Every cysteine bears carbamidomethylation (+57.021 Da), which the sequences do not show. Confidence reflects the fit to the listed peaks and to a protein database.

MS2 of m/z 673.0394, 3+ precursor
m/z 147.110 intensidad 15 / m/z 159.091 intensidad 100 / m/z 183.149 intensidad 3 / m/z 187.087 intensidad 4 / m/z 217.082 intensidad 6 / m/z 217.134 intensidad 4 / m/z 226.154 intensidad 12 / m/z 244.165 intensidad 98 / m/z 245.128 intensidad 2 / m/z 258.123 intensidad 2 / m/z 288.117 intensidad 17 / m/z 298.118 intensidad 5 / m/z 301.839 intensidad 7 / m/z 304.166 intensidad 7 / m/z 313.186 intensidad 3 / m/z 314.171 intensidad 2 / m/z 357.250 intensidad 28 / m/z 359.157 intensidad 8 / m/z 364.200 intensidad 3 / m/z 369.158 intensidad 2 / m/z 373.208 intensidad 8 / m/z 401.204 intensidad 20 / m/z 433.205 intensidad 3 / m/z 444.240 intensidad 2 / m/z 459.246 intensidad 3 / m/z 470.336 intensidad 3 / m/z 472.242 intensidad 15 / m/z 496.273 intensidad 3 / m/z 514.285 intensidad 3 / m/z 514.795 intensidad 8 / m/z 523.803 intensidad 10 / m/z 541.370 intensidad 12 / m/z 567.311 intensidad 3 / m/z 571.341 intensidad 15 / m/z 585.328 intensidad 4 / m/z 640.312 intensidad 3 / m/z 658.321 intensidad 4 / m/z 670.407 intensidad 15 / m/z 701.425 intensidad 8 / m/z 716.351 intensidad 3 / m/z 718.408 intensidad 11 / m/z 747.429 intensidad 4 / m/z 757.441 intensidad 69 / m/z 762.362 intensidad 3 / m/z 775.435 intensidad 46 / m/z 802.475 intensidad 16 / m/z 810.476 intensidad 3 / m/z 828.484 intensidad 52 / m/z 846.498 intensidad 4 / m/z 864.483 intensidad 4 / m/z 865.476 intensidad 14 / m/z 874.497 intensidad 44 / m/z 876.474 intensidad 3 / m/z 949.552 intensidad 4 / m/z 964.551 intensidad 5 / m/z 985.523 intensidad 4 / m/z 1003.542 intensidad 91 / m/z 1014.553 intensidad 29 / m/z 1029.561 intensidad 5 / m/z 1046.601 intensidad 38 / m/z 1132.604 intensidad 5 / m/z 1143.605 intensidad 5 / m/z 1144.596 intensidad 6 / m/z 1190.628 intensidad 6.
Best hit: KLTEVFGVEWASEAIIPK
Est. probability: 99%
Elemental formula: C95H149N21O27
Precursor error: +1.6 ppm
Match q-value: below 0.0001
Protein match: Protein phosphatase PP2A regulatory subunit A (SMACR_01919, A0A8S8ZHQ9)
Location: 467-484
Fragment annotation:
  147.110 y1
  159.091 W immonium
  217.082 int SE
  226.154 y2-H2O
  244.165 y2
  258.123 int WA
  288.117 int ASE
  304.166 int VFG
  314.171 int EAI
  357.250 y3
  359.157 int ASEA
  401.204 int SEAI
  433.205 int EVFG
  470.336 y4
  541.370 y5
  571.341 b5
  670.407 y6
  718.408 b6
  757.441 y7
  775.435 b7
  810.476 y8-H2O
  828.484 y8
  874.497 b8
  985.523 b9-H2O
  1003.542 b9
  1014.553 y9
  1143.605 y10

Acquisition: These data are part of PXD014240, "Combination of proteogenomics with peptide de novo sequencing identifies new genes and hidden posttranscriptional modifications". The material is from Sordaria macrospora. The sample was digested using trypsin.